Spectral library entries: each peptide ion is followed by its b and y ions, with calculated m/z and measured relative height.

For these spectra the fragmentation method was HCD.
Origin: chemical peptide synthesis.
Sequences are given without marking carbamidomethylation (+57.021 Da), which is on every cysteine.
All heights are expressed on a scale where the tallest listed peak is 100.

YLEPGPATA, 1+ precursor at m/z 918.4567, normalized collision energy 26
#1 191.103 -> I=1 <y2>
#2 262.140 -> I=1 <y3>
#3 277.155 -> I=2 <b2>
#4 359.193 -> I=8 <y4>
#5 416.214 -> I=3 <y5>
#6 503.250 -> I=1 <b4>
#7 513.267 -> I=100 <y6>
#8 560.271 -> I=2 <b5>
#9 642.309 -> I=6 <y7>
#10 657.324 -> I=1 <b6>
#11 728.361 -> I=3 <b7>
#12 755.393 -> I=1 <y8>
#13 829.409 -> I=3 <b8>

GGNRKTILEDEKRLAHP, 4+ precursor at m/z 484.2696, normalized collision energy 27
#1 116.071 -> I=36 <y1>
#2 307.672 -> I=9 <b6^2>
#3 361.227 -> I=12 <y6^2>
#4 364.214 -> I=7 <b7^2>
#5 405.211 -> I=2 <b11^3>
#6 420.756 -> I=4 <b8^2>
#7 425.748 -> I=6 <y7^2>
#8 483.262 -> I=3 <y8^2>
#9 485.277 -> I=2 <b9^2>
#10 513.289 -> I=10 <b5>
#11 542.791 -> I=5 <b10^2>
#12 547.783 -> I=11 <y9^2>
#13 604.325 -> I=23 <y10^2>
#14 607.003 -> I=100 <b16^3>
#15 607.343 -> I=89 <y15^3>
#16 614.337 -> I=4 <b6>
#17 660.867 -> I=7 <y11^2>
#18 841.471 -> I=2 <b15^2>

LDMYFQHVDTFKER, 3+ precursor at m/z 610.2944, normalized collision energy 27
#1 175.119 -> I=5 <y1>
#2 229.118 -> I=41 <b2>
#3 290.166 -> I=1 <y4^2>
#4 304.162 -> I=3 <y2>
#5 340.690 -> I=5 <y5^2>
#6 360.159 -> I=10 <b3>
#7 398.203 -> I=1 <y6^2>
#8 432.257 -> I=3 <y3>
#9 447.738 -> I=3 <y7^2>
#10 468.208 -> I=1 <b7^2>
#11 516.267 -> I=22 <y8^2>
#12 523.222 -> I=1 <b4>
#13 575.255 -> I=1 <b9^2>
#14 579.325 -> I=4 <y4>
#15 580.296 -> I=11 <y9^2>
#16 653.831 -> I=64 <y10^2>
#17 680.373 -> I=11 <y5>
#18 735.362 -> I=78 <y11^2>
#19 795.400 -> I=18 <y6>
#20 800.882 -> I=100 <y12^2>
#21 858.396 -> I=91 <y13^2>
#22 894.468 -> I=14 <y7>
#23 935.408 -> I=1 <b7>
#24 1031.527 -> I=15 <y8>
#25 1149.503 -> I=1 <b9>
#26 1159.585 -> I=3 <y9>
#27 1306.654 -> I=2 <y10>

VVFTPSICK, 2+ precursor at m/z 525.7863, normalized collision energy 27
#1 147.113 -> I=2 <y1>
#2 199.144 -> I=45 <b2>
#3 302.660 -> I=9 <y5^2>
#4 307.143 -> I=8 <y2>
#5 346.213 -> I=6 <b3>
#6 353.184 -> I=2 <y6^2>
#7 420.228 -> I=1 <y3>
#8 426.718 -> I=2 <y7^2>
#9 447.260 -> I=3 <b4>
#10 507.260 -> I=1 <y4>
#11 604.312 -> I=52 <y5>
#12 705.360 -> I=22 <y6>
#13 852.428 -> I=100 <y7>
#14 904.460 -> I=1 <b8>
#15 951.497 -> I=6 <y8>

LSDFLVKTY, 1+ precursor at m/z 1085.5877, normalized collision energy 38
#1 182.081 -> I=4 <y1>
#2 201.123 -> I=15 <b2>
#3 283.129 -> I=10 <y2>
#4 316.150 -> I=100 <b3>
#5 411.224 -> I=21 <y3>
#6 463.219 -> I=55 <b4>
#7 510.292 -> I=2 <y4>
#8 576.303 -> I=9 <b5>

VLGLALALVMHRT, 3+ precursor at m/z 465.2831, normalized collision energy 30
#1 120.066 -> I=34 <y1>
#2 213.160 -> I=61 <b2>
#3 413.226 -> I=38 <y3>
#4 414.231 -> I=22 <y7^2>
#5 454.302 -> I=55 <b5>
#6 544.266 -> I=79 <y4>
#7 567.386 -> I=56 <b6>
#8 591.345 -> I=50 <y11^2>
#9 643.334 -> I=81 <y5>
#10 756.419 -> I=51 <y6>
#11 827.456 -> I=100 <y7>
#12 940.540 -> I=33 <y8>

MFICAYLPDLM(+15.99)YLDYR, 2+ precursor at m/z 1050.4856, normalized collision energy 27
#1 279.116 -> I=18 <b2>
#2 338.182 -> I=13 <y2>
#3 392.200 -> I=6 <b3>
#4 623.268 -> I=4 <b5>
#5 786.331 -> I=18 <b6>
#6 899.415 -> I=6 <b7>
#7 989.476 -> I=4 <y7>
#8 1201.556 -> I=100 <y9>
#9 1314.640 -> I=27 <y10>
#10 1477.703 -> I=21 <y11>
#11 1548.740 -> I=5 <y12>
#12 1708.771 -> I=6 <y13>

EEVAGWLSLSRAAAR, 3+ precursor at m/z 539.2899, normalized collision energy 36
#1 175.119 -> I=24 <y1>
#2 259.092 -> I=22 <b2>
#3 358.161 -> I=2 <b3>
#4 372.727 -> I=2 <y7^2>
#5 388.230 -> I=5 <y4>
#6 416.243 -> I=19 <y8^2>
#7 472.785 -> I=37 <y9^2>
#8 565.825 -> I=25 <y10^2>
#9 594.336 -> I=100 <y11^2>
#10 629.854 -> I=92 <y12^2>
#11 631.363 -> I=3 <y6>
#12 679.389 -> I=41 <y13^2>
#13 743.910 -> I=5 <y14^2>

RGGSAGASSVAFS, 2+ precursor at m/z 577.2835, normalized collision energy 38
#1 106.050 -> I=4 <y1>
#2 243.625 -> I=3 <b6^2>
#3 253.118 -> I=56 <y2>
#4 271.151 -> I=1 <b3>
#5 279.143 -> I=40 <b7^2>
#6 322.659 -> I=6 <b8^2>
#7 324.155 -> I=1 <y3>
#8 358.183 -> I=2 <b4>
#9 366.175 -> I=5 <b9^2>
#10 415.709 -> I=1 <b10^2>
#11 429.220 -> I=6 <b5>
#12 451.228 -> I=1 <b11^2>
#13 486.242 -> I=31 <b6>
#14 557.279 -> I=26 <b7>
#15 644.311 -> I=16 <b8>
#16 731.343 -> I=94 <b9>
#17 796.384 -> I=1 <y9>
#18 830.411 -> I=46 <b10>
#19 901.449 -> I=100 <b11>
#20 1048.517 -> I=1 <b12>

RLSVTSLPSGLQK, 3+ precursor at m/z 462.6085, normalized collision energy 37
#1 147.113 -> I=9 <y1>
#2 270.192 -> I=2 <b2>
#3 275.171 -> I=20 <y2>
#4 315.184 -> I=28 <y6^2>
#5 357.224 -> I=26 <b3>
#6 379.232 -> I=1 <b7^2>
#7 388.255 -> I=5 <y3>
#8 445.277 -> I=17 <y4>
#9 456.293 -> I=23 <b4>
#10 532.309 -> I=40 <y5>
#11 557.341 -> I=12 <b5>
#12 615.359 -> I=1 <y12^2>
#13 629.362 -> I=100 <y6>
#14 644.373 -> I=84 <b6>
#15 742.446 -> I=1 <y7>
#16 757.457 -> I=10 <b7>
#17 829.478 -> I=2 <y8>

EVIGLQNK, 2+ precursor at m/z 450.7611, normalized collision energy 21
#1 147.113 -> I=3 <y1>
#2 229.118 -> I=28 <b2>
#3 261.156 -> I=7 <y2>
#4 280.164 -> I=2 <y5^2>
#5 336.706 -> I=58 <y6^2>
#6 342.202 -> I=4 <b3>
#7 389.214 -> I=24 <y3>
#8 502.298 -> I=10 <y4>
#9 559.320 -> I=100 <y5>
#10 672.404 -> I=56 <y6>

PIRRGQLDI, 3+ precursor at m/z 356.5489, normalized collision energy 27
#1 132.102 -> I=8 <y1>
#2 211.144 -> I=1 <b2>
#3 247.129 -> I=2 <y2>
#4 262.177 -> I=1 <b4^2>
#5 290.688 -> I=2 <b5^2>
#6 354.717 -> I=23 <b6^2>
#7 367.245 -> I=1 <b3>
#8 411.259 -> I=9 <b7^2>
#9 429.251 -> I=1 <y7^2>
#10 468.772 -> I=100 <b8^2>
#11 485.793 -> I=1 <y8^2>
#12 523.346 -> I=1 <b4>
#13 580.368 -> I=1 <b5>
#14 708.426 -> I=1 <b6>
#15 821.510 -> I=1 <b7>